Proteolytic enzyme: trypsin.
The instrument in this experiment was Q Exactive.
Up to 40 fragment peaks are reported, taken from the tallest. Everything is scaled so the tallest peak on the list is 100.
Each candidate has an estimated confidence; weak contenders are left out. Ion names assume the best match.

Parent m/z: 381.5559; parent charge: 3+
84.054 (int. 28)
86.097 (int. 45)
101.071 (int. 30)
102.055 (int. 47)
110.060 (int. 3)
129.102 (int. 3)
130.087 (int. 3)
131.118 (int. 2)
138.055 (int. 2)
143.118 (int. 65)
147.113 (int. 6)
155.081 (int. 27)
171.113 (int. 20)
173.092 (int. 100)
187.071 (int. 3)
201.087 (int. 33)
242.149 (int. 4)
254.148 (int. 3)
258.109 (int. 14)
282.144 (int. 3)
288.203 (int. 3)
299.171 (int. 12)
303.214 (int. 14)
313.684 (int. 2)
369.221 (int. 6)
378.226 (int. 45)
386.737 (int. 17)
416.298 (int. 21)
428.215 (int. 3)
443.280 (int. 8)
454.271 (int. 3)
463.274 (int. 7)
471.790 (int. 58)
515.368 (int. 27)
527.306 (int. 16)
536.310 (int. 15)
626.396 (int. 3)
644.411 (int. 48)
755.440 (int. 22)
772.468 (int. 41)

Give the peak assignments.
86.097 Imm-L/I, 101.071 Imm-Q, 102.055 Imm-E, 129.102 y1-H2O, 130.087 y1-NH3, 143.118 internal GL-CO, 147.113 y1, 171.113 internal GL, 173.092 a2, 187.071 internal EG, 201.087 b2, 242.149 internal LQ, 258.109 b3, 299.171 internal GLQ, 303.214 y2, 378.226 y6-NH3^2+, 386.737 y6^2+, 416.298 y3, 428.215 internal EGLQ, 443.280 y7^2+, 463.274 y8-NH3^2+, 471.790 y8^2+, 515.368 y4, 527.306 y9-H2O^2+, 536.310 y9^2+, 626.396 y5-H2O, 644.411 y5, 755.440 y6-NH3, 772.468 y6

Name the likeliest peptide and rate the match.
AEGLQEVIRK (prob. 99%)

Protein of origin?
Vitellogenin B1 (vtg b1, Q7SZF6), residues 686 to 695 (shared; other genes: 3).

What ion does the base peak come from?
m/z 173.092 is identified as a2, representing the first 2 residues (AE), charge 1+, minus CO.

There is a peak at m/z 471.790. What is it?
m/z 471.790 = y8^2+; the last 8 residues (GLQEVIRK), charge 2+.

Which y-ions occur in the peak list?
y1, y2, y3, y4, y5, y6, y7, y8 and y9.